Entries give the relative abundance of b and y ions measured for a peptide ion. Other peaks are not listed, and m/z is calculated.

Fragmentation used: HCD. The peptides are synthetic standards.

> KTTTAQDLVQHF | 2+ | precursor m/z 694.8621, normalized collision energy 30
* productMz=166.086, RelativeIntensity=2, label=y1
* productMz=230.150, RelativeIntensity=15, label=b2
* productMz=303.145, RelativeIntensity=100, label=y2
* productMz=316.174, RelativeIntensity=1, label=b6 2+
* productMz=331.198, RelativeIntensity=5, label=b3
* productMz=373.688, RelativeIntensity=2, label=b7 2+
* productMz=430.230, RelativeIntensity=2, label=b8 2+
* productMz=431.204, RelativeIntensity=21, label=y3
* productMz=432.245, RelativeIntensity=2, label=b4
* productMz=443.725, RelativeIntensity=1, label=y7 2+
* productMz=479.764, RelativeIntensity=2, label=b9 2+
* productMz=503.282, RelativeIntensity=6, label=b5
* productMz=529.767, RelativeIntensity=1, label=y9 2+
* productMz=530.272, RelativeIntensity=13, label=y4
* productMz=543.793, RelativeIntensity=1, label=b10 2+
* productMz=630.815, RelativeIntensity=1, label=y11 2+
* productMz=631.341, RelativeIntensity=5, label=b6
* productMz=643.356, RelativeIntensity=12, label=y5
* productMz=746.368, RelativeIntensity=12, label=b7
* productMz=758.383, RelativeIntensity=11, label=y6
* productMz=859.452, RelativeIntensity=12, label=b8
* productMz=886.442, RelativeIntensity=8, label=y7
* productMz=957.479, RelativeIntensity=11, label=y8
* productMz=958.520, RelativeIntensity=19, label=b9
* productMz=1058.526, RelativeIntensity=11, label=y9
* productMz=1086.579, RelativeIntensity=25, label=b10
* productMz=1159.574, RelativeIntensity=15, label=y10
* productMz=1260.622, RelativeIntensity=5, label=y11

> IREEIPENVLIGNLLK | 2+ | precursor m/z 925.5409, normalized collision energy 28
* productMz=147.113, RelativeIntensity=49, label=y1
* productMz=260.197, RelativeIntensity=35, label=y2
* productMz=373.281, RelativeIntensity=16, label=y3
* productMz=528.278, RelativeIntensity=32, label=b4
* productMz=540.788, RelativeIntensity=44, label=b9 2+
* productMz=544.345, RelativeIntensity=60, label=y5
* productMz=597.330, RelativeIntensity=33, label=b10 2+
* productMz=641.362, RelativeIntensity=75, label=b5
* productMz=653.872, RelativeIntensity=45, label=b11 2+
* productMz=682.383, RelativeIntensity=20, label=b12 2+
* productMz=739.404, RelativeIntensity=32, label=b13 2+
* productMz=770.513, RelativeIntensity=33, label=y7
* productMz=795.946, RelativeIntensity=100, label=b14 2+
* productMz=867.457, RelativeIntensity=23, label=b7
* productMz=1080.568, RelativeIntensity=34, label=b9
* productMz=1193.652, RelativeIntensity=66, label=b10
* productMz=1209.720, RelativeIntensity=49, label=y11
* productMz=1306.737, RelativeIntensity=52, label=b11
* productMz=1477.801, RelativeIntensity=26, label=b13
* productMz=1590.885, RelativeIntensity=24, label=b14
* productMz=1703.969, RelativeIntensity=26, label=b15

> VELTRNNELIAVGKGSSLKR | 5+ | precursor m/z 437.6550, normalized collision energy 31
* productMz=152.111, RelativeIntensity=1, label=y2 2+
* productMz=175.119, RelativeIntensity=17, label=y1
* productMz=208.653, RelativeIntensity=1, label=y3 2+
* productMz=229.118, RelativeIntensity=29, label=b2
* productMz=252.169, RelativeIntensity=1, label=y4 2+
* productMz=259.164, RelativeIntensity=1, label=y7 3+
* productMz=278.171, RelativeIntensity=1, label=y8 3+
* productMz=295.685, RelativeIntensity=1, label=y5 2+
* productMz=303.214, RelativeIntensity=4, label=y2
* productMz=311.194, RelativeIntensity=4, label=y9 3+
* productMz=324.195, RelativeIntensity=4, label=y6 2+
* productMz=334.873, RelativeIntensity=6, label=y10 3+
* productMz=372.568, RelativeIntensity=5, label=y11 3+
* productMz=388.243, RelativeIntensity=15, label=y7 2+
* productMz=410.263, RelativeIntensity=1, label=y12 3+
* productMz=414.222, RelativeIntensity=2, label=b7 2+
* productMz=416.298, RelativeIntensity=2, label=y3
* productMz=416.754, RelativeIntensity=67, label=y8 2+
* productMz=443.250, RelativeIntensity=1, label=b4
* productMz=466.288, RelativeIntensity=51, label=y9 2+
* productMz=478.743, RelativeIntensity=7, label=b8 2+
* productMz=501.806, RelativeIntensity=100, label=y10 2+
* productMz=503.330, RelativeIntensity=6, label=y4
* productMz=513.295, RelativeIntensity=1, label=b14 3+
* productMz=535.285, RelativeIntensity=2, label=b9 2+
* productMz=558.348, RelativeIntensity=47, label=y11 2+
* productMz=581.339, RelativeIntensity=2, label=y16 3+
* productMz=590.362, RelativeIntensity=6, label=y5
* productMz=614.890, RelativeIntensity=9, label=y12 2+
* productMz=615.022, RelativeIntensity=9, label=y17 3+
* productMz=647.383, RelativeIntensity=42, label=y6
* productMz=652.716, RelativeIntensity=1, label=y18 3+
* productMz=679.412, RelativeIntensity=1, label=y13 2+
* productMz=713.394, RelativeIntensity=1, label=b6
* productMz=775.478, RelativeIntensity=4, label=y7
* productMz=827.437, RelativeIntensity=1, label=b7
* productMz=832.500, RelativeIntensity=23, label=y8
* productMz=841.465, RelativeIntensity=12, label=b16 2+
* productMz=931.568, RelativeIntensity=4, label=y9
* productMz=956.480, RelativeIntensity=4, label=b8
* productMz=1002.605, RelativeIntensity=3, label=y10
* productMz=1069.564, RelativeIntensity=2, label=b9

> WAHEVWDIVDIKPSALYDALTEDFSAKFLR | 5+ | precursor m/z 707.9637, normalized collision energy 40
* productMz=175.119, RelativeIntensity=59, label=y1
* productMz=258.124, RelativeIntensity=2, label=b2
* productMz=282.187, RelativeIntensity=7, label=y4 2+
* productMz=288.203, RelativeIntensity=26, label=y2
* productMz=312.150, RelativeIntensity=3, label=b5 2+
* productMz=317.705, RelativeIntensity=3, label=y5 2+
* productMz=361.221, RelativeIntensity=18, label=y6 2+
* productMz=395.183, RelativeIntensity=78, label=b3
* productMz=405.190, RelativeIntensity=5, label=b6 2+
* productMz=434.756, RelativeIntensity=35, label=y7 2+
* productMz=435.271, RelativeIntensity=66, label=y3
* productMz=462.704, RelativeIntensity=23, label=b7 2+
* productMz=492.269, RelativeIntensity=39, label=y8 2+
* productMz=519.246, RelativeIntensity=6, label=b8 2+
* productMz=524.225, RelativeIntensity=79, label=b4
* productMz=556.790, RelativeIntensity=33, label=y9 2+
* productMz=563.366, RelativeIntensity=38, label=y4
* productMz=607.314, RelativeIntensity=100, label=y10 2+
* productMz=623.294, RelativeIntensity=85, label=b5
* productMz=626.293, RelativeIntensity=5, label=b10 2+
* productMz=634.404, RelativeIntensity=47, label=y5
* productMz=663.856, RelativeIntensity=28, label=y11 2+
* productMz=699.375, RelativeIntensity=17, label=y12 2+
* productMz=721.436, RelativeIntensity=90, label=y6
* productMz=756.888, RelativeIntensity=14, label=y13 2+
* productMz=809.373, RelativeIntensity=19, label=b6
* productMz=838.420, RelativeIntensity=3, label=y14 2+
* productMz=838.925, RelativeIntensity=5, label=b14 2+
* productMz=868.504, RelativeIntensity=71, label=y7
* productMz=871.471, RelativeIntensity=2, label=y23 3+
* productMz=874.444, RelativeIntensity=5, label=b15 2+
* productMz=924.400, RelativeIntensity=69, label=b7
* productMz=983.531, RelativeIntensity=77, label=y8
* productMz=1022.523, RelativeIntensity=5, label=y18 2+
* productMz=1037.484, RelativeIntensity=34, label=b8
* productMz=1086.570, RelativeIntensity=2, label=y19 2+
* productMz=1112.573, RelativeIntensity=48, label=y9
* productMz=1136.552, RelativeIntensity=10, label=b9
* productMz=1213.621, RelativeIntensity=63, label=y10
* productMz=1251.579, RelativeIntensity=19, label=b10
* productMz=1326.705, RelativeIntensity=11, label=y11
* productMz=1364.663, RelativeIntensity=15, label=b11
* productMz=1397.742, RelativeIntensity=6, label=y12
* productMz=1512.769, RelativeIntensity=6, label=y13
* productMz=1675.833, RelativeIntensity=4, label=y14
* productMz=1676.843, RelativeIntensity=4, label=b14

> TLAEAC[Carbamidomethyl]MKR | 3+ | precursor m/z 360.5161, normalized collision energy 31
* productMz=175.119, RelativeIntensity=62, label=y1
* productMz=215.139, RelativeIntensity=11, label=b2
* productMz=297.646, RelativeIntensity=17, label=y4 2+
* productMz=303.214, RelativeIntensity=16, label=y2
* productMz=333.165, RelativeIntensity=32, label=y5 2+
* productMz=397.686, RelativeIntensity=10, label=y6 2+
* productMz=433.205, RelativeIntensity=15, label=y7 2+
* productMz=434.254, RelativeIntensity=29, label=y3
* productMz=594.285, RelativeIntensity=44, label=y4
* productMz=665.322, RelativeIntensity=100, label=y5
* productMz=794.365, RelativeIntensity=23, label=y6
* productMz=865.402, RelativeIntensity=9, label=y7

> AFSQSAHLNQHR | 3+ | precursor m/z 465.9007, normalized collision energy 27
* productMz=175.119, RelativeIntensity=3, label=y1
* productMz=219.113, RelativeIntensity=10, label=b2
* productMz=306.145, RelativeIntensity=1, label=b3
* productMz=312.178, RelativeIntensity=2, label=y2
* productMz=334.185, RelativeIntensity=1, label=y5 2+
* productMz=402.715, RelativeIntensity=6, label=y6 2+
* productMz=438.233, RelativeIntensity=4, label=y7 2+
* productMz=440.236, RelativeIntensity=2, label=y3
* productMz=481.749, RelativeIntensity=13, label=y8 2+
* productMz=545.779, RelativeIntensity=7, label=y9 2+
* productMz=554.279, RelativeIntensity=5, label=y4
* productMz=589.295, RelativeIntensity=100, label=y10 2+
* productMz=662.829, RelativeIntensity=10, label=y11 2+
* productMz=667.363, RelativeIntensity=5, label=y5
* productMz=804.422, RelativeIntensity=5, label=y6
* productMz=875.459, RelativeIntensity=2, label=y7
* productMz=962.492, RelativeIntensity=4, label=y8